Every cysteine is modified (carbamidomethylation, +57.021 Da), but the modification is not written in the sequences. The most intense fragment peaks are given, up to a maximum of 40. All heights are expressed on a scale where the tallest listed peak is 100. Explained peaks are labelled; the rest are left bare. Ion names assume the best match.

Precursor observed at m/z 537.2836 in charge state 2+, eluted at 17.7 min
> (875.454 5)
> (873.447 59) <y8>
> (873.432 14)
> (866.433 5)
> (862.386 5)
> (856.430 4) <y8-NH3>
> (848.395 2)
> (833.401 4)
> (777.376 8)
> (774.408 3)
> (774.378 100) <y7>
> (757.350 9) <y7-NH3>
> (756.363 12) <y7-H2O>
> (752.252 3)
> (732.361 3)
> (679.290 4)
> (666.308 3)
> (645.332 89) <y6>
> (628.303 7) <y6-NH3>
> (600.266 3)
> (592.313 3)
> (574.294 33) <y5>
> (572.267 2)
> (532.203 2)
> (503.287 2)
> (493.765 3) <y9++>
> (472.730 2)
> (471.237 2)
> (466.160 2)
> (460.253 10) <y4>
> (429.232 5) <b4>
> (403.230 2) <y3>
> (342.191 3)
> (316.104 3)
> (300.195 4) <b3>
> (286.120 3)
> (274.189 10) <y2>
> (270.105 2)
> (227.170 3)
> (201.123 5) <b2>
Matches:
1. SLVEANGEVR (confidence 99%)
Modified residues: none
Elemental formula: C44H76N14O17
Calculated monoisotopic mass: 1072.5513 Da
Mass error: +1.3 ppm
Matched intensity: 79%
Bonds covered: 8 of 9
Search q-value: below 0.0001
Protein match: Bacterial surface antigen (D15) domain-containing protein (BruAb1_0048, Q57FW8)
Location: 556-565
Protein's organism: Brucella abortus
Measured neutral mass: 1072.553 Da
Residues the ladder does not order: V9-R10

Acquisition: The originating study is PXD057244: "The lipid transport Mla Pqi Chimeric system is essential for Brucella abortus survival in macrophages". organism=Brucella abortus. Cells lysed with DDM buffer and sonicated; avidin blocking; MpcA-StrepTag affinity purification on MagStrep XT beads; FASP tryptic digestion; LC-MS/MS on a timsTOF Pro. Recorded for this sample: material: cell lysate; extract: Strep-tag affinity pull-down of MpcA (MagStrep XT beads). Proteins were proteolysed with trypsin. What were the spectra measured on? timsTOF Pro.